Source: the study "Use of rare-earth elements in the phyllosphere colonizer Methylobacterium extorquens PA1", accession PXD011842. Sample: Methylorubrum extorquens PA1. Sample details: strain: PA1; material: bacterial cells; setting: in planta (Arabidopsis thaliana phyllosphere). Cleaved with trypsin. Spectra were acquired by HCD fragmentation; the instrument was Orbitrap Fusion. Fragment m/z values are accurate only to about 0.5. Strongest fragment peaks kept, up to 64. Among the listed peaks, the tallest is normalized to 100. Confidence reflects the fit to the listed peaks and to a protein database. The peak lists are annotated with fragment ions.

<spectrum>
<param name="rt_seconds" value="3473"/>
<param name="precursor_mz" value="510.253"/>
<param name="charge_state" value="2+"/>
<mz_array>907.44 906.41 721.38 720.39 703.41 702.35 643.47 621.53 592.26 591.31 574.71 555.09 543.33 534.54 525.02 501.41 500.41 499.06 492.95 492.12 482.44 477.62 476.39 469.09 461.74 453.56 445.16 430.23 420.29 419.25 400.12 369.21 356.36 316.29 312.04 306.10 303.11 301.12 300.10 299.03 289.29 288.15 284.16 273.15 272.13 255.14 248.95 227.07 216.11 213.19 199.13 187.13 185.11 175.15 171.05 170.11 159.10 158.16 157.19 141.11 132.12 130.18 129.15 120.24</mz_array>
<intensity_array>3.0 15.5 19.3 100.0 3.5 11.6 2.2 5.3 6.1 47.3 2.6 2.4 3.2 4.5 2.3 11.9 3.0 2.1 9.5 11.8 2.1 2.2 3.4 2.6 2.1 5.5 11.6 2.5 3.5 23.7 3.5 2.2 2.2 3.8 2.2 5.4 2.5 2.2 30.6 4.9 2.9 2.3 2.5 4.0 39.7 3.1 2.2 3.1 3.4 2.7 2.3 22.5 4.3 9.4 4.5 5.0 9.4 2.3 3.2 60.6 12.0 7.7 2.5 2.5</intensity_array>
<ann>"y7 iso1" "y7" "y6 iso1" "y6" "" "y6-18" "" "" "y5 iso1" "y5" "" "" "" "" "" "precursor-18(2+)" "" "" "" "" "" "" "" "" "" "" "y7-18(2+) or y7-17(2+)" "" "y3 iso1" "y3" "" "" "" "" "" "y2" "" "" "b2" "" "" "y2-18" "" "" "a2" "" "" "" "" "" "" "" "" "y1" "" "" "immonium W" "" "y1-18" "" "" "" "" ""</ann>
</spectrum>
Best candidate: LWEGDLMR
Certainty: firm, 99%
Modifications: none | Elemental formula: C45H70N12O13S | Theoretical neutral mass: 1018.4906 Da | Explained intensity: 59% | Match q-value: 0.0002 | Organism: Methylorubrum extorquens